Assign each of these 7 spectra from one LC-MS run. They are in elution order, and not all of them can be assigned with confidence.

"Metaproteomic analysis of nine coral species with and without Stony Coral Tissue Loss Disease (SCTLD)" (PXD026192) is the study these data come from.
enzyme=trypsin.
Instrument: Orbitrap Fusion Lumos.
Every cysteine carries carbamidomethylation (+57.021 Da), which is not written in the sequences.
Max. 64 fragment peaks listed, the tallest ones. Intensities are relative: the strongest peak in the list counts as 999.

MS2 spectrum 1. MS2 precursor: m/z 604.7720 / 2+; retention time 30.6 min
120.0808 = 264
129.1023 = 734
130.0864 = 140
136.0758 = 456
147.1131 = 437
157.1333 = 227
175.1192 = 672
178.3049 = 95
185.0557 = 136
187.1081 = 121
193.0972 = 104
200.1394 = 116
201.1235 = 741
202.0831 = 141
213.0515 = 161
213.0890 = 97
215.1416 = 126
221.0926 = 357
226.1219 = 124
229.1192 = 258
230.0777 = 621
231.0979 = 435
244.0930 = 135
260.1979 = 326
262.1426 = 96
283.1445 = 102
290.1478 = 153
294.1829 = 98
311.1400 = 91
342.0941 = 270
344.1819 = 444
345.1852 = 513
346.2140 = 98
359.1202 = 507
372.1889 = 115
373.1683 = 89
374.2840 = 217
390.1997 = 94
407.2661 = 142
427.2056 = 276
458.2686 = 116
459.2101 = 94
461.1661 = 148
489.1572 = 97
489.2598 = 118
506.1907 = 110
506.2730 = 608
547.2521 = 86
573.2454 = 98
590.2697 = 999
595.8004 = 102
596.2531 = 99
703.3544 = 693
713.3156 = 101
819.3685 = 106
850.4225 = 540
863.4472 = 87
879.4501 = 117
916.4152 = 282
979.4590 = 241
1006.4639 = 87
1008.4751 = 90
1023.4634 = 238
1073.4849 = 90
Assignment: unknown
Neutral mass: 1207.529 Da

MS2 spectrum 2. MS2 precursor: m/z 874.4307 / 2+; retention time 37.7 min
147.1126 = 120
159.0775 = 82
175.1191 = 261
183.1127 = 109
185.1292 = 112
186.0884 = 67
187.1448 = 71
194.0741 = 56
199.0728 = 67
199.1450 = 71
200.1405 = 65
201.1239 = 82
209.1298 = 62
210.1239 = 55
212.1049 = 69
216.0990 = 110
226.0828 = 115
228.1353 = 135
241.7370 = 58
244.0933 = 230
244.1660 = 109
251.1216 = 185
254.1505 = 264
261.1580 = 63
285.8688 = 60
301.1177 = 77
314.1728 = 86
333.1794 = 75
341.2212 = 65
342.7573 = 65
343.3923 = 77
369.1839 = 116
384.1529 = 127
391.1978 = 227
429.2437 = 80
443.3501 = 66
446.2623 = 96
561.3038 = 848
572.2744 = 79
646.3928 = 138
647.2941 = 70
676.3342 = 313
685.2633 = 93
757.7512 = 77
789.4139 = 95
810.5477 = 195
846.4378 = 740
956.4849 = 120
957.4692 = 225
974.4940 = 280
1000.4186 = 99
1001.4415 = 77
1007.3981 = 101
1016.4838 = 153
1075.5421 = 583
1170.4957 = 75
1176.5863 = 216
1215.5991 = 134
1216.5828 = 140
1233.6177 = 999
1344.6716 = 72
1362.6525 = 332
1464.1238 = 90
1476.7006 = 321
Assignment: AGTVGEGTTQGLDGLSER
Estimated confidence: very high, 99%
Neutral mass: 1746.847 Da | Stretches of unproven order: A1-G5, G14-L15, S16-E17
Fragment assignments: int. GT = 159.0775, y1 = 175.1191, int. TV-H2O = 183.1127, int. QG = 186.0884, int. TV = 201.1239, b3-H2O = 212.1049, int. GEG-H2O = 226.0828, int. GEG = 244.0933, y3 = 391.1978, y5 = 561.3038, b7 = 572.2744, y6 = 676.3342, y7 = 789.4139, y8 = 846.4378, y9-H2O = 956.4849, y9-NH3 = 957.4692, y9 = 974.4940, y10 = 1075.5421, y11 = 1176.5863, y12-H2O = 1215.5991, y12-NH3 = 1216.5828, y12 = 1233.6177, y13-H2O = 1344.6716, y13 = 1362.6525

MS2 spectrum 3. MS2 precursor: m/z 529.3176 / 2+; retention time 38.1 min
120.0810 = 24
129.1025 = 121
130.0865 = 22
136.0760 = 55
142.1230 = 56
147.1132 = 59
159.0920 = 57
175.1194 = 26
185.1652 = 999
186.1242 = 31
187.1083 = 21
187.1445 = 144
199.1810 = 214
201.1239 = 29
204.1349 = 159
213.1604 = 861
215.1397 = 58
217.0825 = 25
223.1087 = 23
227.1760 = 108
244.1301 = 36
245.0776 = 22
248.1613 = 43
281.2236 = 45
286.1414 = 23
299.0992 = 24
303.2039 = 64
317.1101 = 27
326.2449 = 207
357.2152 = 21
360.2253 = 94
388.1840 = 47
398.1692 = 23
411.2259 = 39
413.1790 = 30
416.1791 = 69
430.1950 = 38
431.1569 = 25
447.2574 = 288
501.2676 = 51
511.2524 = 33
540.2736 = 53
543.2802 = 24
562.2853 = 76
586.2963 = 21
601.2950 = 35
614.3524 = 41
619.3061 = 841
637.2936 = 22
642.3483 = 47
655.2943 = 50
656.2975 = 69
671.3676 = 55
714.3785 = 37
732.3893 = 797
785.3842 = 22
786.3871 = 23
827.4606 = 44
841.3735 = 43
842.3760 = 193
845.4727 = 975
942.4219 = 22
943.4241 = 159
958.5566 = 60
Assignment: VIILGDSGVGK
Estimated confidence: high, 90%
Neutral mass: 1056.621 Da | Stretches of unproven order: none
Fragment assignments: y1-H2O = 129.1025, y1-NH3 = 130.0865, y1 = 147.1132, a2 = 185.1652, y2-H2O = 186.1242, y2-NH3 = 187.1083, int. II-CO = 199.1810, y2 = 204.1349, b2 = 213.1604, int. II = 227.1760, int. SGV = 244.1301, int. LGD = 286.1414, y3 = 303.2039, int. GDSG = 317.1101, b3 = 326.2449, y4 = 360.2253, y5 = 447.2574, y6 = 562.2853, y7-H2O = 601.2950, y7 = 619.3061, y8-H2O = 714.3785, y8 = 732.3893, y9-H2O = 827.4606, y9 = 845.4727, y10 = 958.5566

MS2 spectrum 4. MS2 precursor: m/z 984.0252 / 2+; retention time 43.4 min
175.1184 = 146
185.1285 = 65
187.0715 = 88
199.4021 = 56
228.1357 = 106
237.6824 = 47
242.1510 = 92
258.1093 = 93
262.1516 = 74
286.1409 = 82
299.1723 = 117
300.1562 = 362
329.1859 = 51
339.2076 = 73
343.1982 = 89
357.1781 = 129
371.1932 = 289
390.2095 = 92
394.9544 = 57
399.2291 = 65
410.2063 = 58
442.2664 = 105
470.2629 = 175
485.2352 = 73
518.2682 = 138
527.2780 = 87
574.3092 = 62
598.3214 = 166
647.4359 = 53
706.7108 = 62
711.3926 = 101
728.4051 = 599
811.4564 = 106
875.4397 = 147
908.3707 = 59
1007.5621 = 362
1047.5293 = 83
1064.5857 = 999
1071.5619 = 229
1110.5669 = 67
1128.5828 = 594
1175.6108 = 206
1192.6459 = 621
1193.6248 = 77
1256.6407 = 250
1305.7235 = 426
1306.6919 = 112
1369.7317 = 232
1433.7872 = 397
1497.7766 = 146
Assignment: EIQVQHPAAKSM(+15.99)IE(+14.02)ISR
Estimated confidence: very low, 30%
Lower-ranked matches: EIQVQHPAAK(+14.02)SM(+15.99)IEISR - very low, 10%; other - low, 60%
Neutral mass: 1966.036 Da
Fragment assignments, assuming the first: y1 = 175.1184, y2 = 262.1516, a3 = 343.1982, b3 = 371.1932, a4 = 442.2664, b4 = 470.2629, b5 = 598.3214, y9 = 1064.5857, y12-CH4SO = 1305.7235, y12 = 1369.7317, y13-CH4SO = 1433.7872, y13 = 1497.7766

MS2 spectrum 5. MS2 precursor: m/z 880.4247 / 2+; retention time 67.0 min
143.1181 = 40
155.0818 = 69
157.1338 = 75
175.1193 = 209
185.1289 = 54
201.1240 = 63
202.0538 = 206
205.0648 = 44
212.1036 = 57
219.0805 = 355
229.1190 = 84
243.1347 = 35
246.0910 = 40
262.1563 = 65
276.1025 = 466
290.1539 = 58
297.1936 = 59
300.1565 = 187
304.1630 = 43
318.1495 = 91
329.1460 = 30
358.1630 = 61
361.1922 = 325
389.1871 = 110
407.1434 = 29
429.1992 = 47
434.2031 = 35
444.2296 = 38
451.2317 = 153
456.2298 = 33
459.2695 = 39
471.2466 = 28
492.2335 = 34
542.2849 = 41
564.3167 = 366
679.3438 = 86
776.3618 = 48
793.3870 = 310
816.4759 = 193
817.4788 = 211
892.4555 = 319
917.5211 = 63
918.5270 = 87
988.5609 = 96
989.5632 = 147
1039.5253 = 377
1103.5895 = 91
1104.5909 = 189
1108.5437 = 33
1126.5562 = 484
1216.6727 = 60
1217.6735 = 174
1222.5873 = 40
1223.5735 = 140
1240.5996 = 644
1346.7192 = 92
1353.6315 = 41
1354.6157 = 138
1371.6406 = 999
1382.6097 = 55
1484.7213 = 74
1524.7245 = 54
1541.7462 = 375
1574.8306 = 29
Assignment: not identified
Neutral mass: 1758.835 Da

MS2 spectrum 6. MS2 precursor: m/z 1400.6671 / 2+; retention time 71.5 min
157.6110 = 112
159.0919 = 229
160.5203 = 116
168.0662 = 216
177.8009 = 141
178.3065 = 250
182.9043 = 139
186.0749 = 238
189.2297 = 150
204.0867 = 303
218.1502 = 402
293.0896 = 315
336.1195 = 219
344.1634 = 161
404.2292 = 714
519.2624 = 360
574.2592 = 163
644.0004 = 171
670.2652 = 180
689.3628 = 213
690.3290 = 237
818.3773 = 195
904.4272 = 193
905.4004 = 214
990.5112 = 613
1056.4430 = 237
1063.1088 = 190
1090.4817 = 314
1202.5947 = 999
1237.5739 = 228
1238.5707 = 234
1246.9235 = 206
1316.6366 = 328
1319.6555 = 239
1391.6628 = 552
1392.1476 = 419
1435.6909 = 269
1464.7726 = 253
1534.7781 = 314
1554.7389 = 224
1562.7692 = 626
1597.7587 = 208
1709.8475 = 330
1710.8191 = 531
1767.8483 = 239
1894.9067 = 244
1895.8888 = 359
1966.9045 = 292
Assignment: SGPFGQIFRPDNFVFGQSGAGNN(+0.98)WAK with an M+1 precursor
Estimated confidence: high, 90%
Neutral mass: 2799.320 Da (M+1 peak) | Stretches of unproven order: S1-Q6, I7-R9, P10-D11, F13-V14, G16-Q17, G19-A20, G21-N22, A25-K26
Fragment assignments: immonium W = 159.0919, y2 = 218.1502, y3 = 404.2292, y4 = 519.2624, b6 = 574.2592, y6 = 690.3290, y8 = 818.3773, y9 = 905.4004, b9 = 990.5112, y11 = 1090.4817, b11 = 1202.5947, y12 = 1237.5739, y12 13C = 1238.5707, b12 = 1316.6366, prec-NH3^2+ = 1391.6628, a14 = 1534.7781, b14 = 1562.7692, y15 = 1597.7587, b15 = 1709.8475, b17 = 1894.9067

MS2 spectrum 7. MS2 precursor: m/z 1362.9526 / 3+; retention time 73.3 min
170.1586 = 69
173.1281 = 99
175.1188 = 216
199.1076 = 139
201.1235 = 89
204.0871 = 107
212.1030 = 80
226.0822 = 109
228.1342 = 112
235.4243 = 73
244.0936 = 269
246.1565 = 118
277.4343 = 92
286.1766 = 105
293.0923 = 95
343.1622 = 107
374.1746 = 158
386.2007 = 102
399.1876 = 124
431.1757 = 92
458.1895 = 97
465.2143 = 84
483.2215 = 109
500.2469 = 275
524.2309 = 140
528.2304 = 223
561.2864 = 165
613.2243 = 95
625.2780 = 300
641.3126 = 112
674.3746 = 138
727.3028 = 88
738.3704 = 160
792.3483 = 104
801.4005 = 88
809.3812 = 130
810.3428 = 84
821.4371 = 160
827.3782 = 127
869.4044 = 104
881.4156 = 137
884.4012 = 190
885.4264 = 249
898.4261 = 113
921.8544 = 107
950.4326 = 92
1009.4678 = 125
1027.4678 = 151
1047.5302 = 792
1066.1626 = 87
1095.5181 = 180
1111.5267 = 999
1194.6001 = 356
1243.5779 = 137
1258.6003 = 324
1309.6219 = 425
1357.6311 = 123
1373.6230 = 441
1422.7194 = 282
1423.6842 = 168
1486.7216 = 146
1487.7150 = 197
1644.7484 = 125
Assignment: SLGQNPTEAELQNMIN(+0.98)EVDADGN(+0.98)GTIDFPEFLTM(+15.99)MAR
Estimated confidence: very low, 35%
Lower-ranked matches: SLGQNPTEAELQN(+0.98)MINEVDADGN(+0.98)GTIDFPEFLTM(+15.99)MAR - very low, 35%; SLGQNPTEAELQN(+0.98)MIN(+0.98)EVDADGNGTIDFPEFLTM(+15.99)MAR - very low, 5%; other - very low, 25%
Neutral mass: 4085.836 Da
Fragment assignments, assuming the first: a2 = 173.1281, y1 = 175.1188, int. PT = 199.1076, b2 = 201.1235, int. NP = 212.1030, int. ADG = 244.0936, y2 = 246.1565, b4 = 386.2007, int. PTEA = 399.1876, int. TEAE = 431.1757, b5-NH3 = 483.2215, b5 = 500.2469, y4 = 524.2309, int. PTEAE = 528.2304, y5 = 625.2780, int. PTEAEL = 641.3126, y6 = 738.3704, b8-H2O = 809.3812, y7-CH4SO = 821.4371, b8 = 827.3782, y7 = 885.4264, b9 = 898.4261, b10-H2O = 1009.4678, b10 = 1027.4678, y9-CH4SO = 1047.5302, y9 = 1111.5267, y10-CH4SO = 1194.6001, y10 = 1258.6003, y11-CH4SO = 1309.6219, y11 = 1373.6230, y12 = 1486.7216, y12 13C = 1487.7150